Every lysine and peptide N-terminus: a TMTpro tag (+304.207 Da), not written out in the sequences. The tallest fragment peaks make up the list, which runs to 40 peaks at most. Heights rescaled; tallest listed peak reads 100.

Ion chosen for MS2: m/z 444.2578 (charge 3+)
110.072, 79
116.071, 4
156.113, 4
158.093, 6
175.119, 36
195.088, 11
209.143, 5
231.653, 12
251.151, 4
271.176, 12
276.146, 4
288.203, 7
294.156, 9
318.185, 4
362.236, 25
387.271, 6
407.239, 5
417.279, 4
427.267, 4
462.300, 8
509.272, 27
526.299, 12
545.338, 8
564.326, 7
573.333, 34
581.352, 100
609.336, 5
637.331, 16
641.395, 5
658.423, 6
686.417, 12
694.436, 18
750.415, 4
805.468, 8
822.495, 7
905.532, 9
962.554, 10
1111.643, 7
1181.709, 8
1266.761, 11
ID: GM(+15.99)QLHGVLR
Certainty: 99%
Formula: C51[13C]7H100N16[15N]2O15S | Monoisotopic mass: 1329.7512 Da | Explained intensity: 80%
Labelled peaks: 175.119 [y1+], 288.203 [y2+], 387.271 [y3+], 581.352 [y5+], 694.436 [y6+], 822.495 [y7+], 362.236 [b1+], 509.272 [b2+], 637.331 [b3+], 750.415 [b4+], 158.093 [y1-NH3+], 271.176 [y2-NH3+], 427.267 [y4-NH3+], 564.326 [y5-NH3+], 805.468 [y7-NH3+], 905.532 [y8-CH4SO+], 573.333 [b3-CH4SO+], 686.417 [b4-CH4SO+], 609.336 [a3+], 195.088 [int(HG)], 251.151 [int(LH)], 294.156 [int(HGV)], 407.239 [int(LHGV)], 110.072 [H immonium]

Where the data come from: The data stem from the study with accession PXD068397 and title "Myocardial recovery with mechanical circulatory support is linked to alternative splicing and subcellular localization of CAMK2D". The sample comes from Homo sapiens. Digestion: trypsin. Data acquired on Q Exactive HF-X. Fragments with a clear isotope pattern were recalculated as singly charged ions.